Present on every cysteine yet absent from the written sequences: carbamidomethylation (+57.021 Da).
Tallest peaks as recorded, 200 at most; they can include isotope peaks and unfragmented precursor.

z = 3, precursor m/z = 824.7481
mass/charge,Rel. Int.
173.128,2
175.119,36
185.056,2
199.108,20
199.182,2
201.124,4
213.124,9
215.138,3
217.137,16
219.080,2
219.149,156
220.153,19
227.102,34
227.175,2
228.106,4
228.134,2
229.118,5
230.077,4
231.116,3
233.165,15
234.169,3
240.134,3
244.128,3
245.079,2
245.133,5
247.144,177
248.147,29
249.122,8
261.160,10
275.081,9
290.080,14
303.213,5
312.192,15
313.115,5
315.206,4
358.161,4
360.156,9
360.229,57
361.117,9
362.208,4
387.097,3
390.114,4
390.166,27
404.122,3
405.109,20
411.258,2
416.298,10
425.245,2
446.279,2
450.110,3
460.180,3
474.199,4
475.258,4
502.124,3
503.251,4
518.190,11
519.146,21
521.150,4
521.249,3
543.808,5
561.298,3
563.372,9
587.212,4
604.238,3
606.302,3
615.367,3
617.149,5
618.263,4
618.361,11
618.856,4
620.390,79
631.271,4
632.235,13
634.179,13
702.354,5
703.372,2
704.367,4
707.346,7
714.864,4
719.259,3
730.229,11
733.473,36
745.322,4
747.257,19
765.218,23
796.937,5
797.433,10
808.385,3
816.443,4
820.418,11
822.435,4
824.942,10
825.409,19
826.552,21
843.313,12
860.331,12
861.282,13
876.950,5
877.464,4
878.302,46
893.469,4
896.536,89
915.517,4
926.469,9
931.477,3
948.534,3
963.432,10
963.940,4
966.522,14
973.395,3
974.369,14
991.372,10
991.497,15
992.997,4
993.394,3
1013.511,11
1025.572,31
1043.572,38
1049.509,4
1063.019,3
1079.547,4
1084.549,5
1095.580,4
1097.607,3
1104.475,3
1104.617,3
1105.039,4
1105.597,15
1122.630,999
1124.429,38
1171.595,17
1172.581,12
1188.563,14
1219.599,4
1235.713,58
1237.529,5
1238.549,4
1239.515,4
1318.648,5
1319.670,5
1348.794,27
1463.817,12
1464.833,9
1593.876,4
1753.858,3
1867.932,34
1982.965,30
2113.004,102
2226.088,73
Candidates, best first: {"VFIMDNCEDLIPEYLGFIKGV": "firm, 99%"}
Modified residues: only the fixed ones
Chemical formula: C114H174N24O33S2
Intensity explained: 74%
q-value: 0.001
Neutral mass: 2471.222 Da
Fragment ions: 620.390 -> y6; 733.473 -> y7; 896.536 -> y8; 1025.572 -> y9; 1122.630 -> y10; 1235.713 -> y11; 618.361 -> y11++; 1348.794 -> y12; 1463.817 -> y13; 796.937 -> y14++; 876.950 -> y15++; 991.497 -> y17++; 2113.004 -> y18; 2226.088 -> y19; 247.144 -> b2; 360.229 -> b3; 606.302 -> b5; 1124.429 -> b9; 1237.529 -> b10; 1104.617 -> y10-H2O; 1105.597 -> y10-NH3; 1105.039 -> y19-NH3++; 219.149 -> a2; 199.108 -> int PE-CO; 199.182 -> int LI-CO; 201.124 -> int DL-CO; 217.137 -> int IM-CO; 227.102 -> int PE; 227.175 -> int LI; 229.118 -> int DL; 230.077 -> int DN; 233.165 -> int FI-CO; 245.079 -> int ED; 245.133 -> int IM; 261.160 -> int FI; 275.081 -> int NC; 290.080 -> int CE; 358.161 -> int EDL; 361.117 -> int MDN; 387.097 -> int CED-H2O; 390.166 -> int PEY; 404.122 -> int NCE; 405.109 -> int CED; 446.279 -> int GFIK; 503.251 -> int IPEY; 521.150 -> int MDNC; 707.346 -> int PEYLGF; 220.153 -> a2 M+1; 228.106 -> int PE M+1; 234.169 -> int FI-CO M+1; 248.147 -> b2 M+1

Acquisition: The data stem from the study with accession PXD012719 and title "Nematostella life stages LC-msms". Sample from Nematostella vectensis. Proteins were subjected to digestion with trypsin. Instrument for these spectra: Q Exactive. Fragments with a clear isotope pattern were recalculated as singly charged ions.